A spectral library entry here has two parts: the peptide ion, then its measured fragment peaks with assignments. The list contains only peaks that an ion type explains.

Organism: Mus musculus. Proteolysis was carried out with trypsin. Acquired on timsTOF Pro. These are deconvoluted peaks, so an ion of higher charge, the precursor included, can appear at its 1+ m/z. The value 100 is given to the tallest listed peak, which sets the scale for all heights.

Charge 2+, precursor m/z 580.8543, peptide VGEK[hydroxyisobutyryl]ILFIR
401.202 = 3 int(GEK[hydroxyisobutyryl]) | 435.271 = 7 y3 | 500.269 = 6 b4 | 502.810 = 5 y7 2+ | 548.353 = 13 y4 | 661.436 = 13 y5 | 726.447 = 2 b6 | 875.572 = 9 y6 |
986.595 = 1 b8 | 987.586 = 1 y7-NH3 | 1061.632 = 7 y8 | 1160.702 = 100 precursor
Estimated probability: 90%